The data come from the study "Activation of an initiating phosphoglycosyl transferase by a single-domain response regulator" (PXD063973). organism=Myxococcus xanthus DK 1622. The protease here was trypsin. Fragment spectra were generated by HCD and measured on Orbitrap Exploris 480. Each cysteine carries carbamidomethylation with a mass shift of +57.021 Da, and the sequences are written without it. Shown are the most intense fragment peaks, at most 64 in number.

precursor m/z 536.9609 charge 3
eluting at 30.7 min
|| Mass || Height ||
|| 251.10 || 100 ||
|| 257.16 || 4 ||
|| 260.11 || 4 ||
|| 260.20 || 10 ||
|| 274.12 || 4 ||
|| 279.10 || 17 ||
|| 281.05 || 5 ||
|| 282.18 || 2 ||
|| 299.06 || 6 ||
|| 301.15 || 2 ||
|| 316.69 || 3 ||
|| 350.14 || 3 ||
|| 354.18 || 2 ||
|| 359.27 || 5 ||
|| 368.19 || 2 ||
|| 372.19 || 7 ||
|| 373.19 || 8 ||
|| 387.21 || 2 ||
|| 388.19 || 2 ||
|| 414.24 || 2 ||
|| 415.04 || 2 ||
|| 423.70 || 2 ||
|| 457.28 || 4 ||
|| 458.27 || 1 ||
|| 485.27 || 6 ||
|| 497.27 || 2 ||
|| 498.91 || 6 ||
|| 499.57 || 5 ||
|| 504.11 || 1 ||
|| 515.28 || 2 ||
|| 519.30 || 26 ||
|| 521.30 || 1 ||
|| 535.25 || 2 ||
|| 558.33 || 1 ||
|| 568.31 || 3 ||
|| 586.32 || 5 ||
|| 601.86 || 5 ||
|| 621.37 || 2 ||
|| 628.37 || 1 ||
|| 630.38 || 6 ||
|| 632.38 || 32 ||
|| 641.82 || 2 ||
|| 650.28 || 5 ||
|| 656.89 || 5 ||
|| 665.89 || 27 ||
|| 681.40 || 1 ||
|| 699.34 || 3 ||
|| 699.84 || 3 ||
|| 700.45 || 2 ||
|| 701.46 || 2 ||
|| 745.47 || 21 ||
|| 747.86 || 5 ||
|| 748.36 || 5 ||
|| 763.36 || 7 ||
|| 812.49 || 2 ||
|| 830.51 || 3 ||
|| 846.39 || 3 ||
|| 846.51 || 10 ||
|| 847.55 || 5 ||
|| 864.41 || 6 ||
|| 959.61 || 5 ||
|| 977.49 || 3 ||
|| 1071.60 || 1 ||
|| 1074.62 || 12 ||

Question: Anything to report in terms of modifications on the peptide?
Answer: No.

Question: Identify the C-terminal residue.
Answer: It is lysine (K).

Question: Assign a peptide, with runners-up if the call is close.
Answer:
- DYAGKDLTLICVLK [confident, 99%]

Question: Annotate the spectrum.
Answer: 251.10 [a2] | 257.16 [internal AGK] | 260.11 [internal CV] | 260.20 [y2] | 274.12 [internal IC] | 279.10 [b2] | 301.15 [internal GKD] | 316.69 [y5^2] | 350.14 [b3] | 359.27 [y3] | 372.19 [internal AGKD] | 373.19 [internal ICV] | 387.21 [internal LIC] | 414.24 [internal GKDL] | 423.70 [b8-H2O^2] | 519.30 [y4] | 535.25 [b5] | 601.86 [y10^2] | 621.37 [y11-H2O^2] | 630.38 [y11^2] | 632.38 [y5] | 650.28 [b6] | 656.89 [y12-H2O^2] | 665.89 [y12^2] | 745.47 [y6] | 763.36 [b7] | 846.51 [y7] | 864.41 [b8] | 977.49 [b9] | 1074.62 [y9]

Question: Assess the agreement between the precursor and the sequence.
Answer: With a calculated m/z of 536.9604, the error comes to +1.0 ppm.